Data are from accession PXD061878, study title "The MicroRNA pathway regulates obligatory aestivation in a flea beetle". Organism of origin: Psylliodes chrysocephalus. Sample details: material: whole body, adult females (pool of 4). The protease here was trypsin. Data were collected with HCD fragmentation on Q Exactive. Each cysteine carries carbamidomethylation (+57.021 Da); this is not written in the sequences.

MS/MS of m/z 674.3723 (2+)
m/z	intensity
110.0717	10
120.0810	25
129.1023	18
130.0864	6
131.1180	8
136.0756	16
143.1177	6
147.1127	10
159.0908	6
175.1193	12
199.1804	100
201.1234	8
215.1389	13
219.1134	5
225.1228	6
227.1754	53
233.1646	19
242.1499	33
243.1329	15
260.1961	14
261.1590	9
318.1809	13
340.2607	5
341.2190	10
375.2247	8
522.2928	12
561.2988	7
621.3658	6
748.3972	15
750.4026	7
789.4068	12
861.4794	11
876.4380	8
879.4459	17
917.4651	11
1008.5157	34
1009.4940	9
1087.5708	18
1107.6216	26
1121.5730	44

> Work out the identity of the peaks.
y1 (147.11), y2 (260.20), y3 (375.22), y4 (522.29), y5 (621.37), y6 (750.40), y7 (879.45), y9 (1121.57), b2 (227.18), b3 (340.26), y1-H2O (129.10), y1-NH3 (130.09), a2 (199.18), internal LE-CO (215.14), internal LE-H2O (225.12), internal LE (243.13), imm. F (120.08)

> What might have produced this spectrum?
- LILEEEVFDLK (confidence 99%)
Probably co-isolated: IQVFIAEYLPR [z=2] - y1 (175.12), b2 (242.15), b3 (341.22), y6 (748.40), y7 (861.48), y9 (1107.62)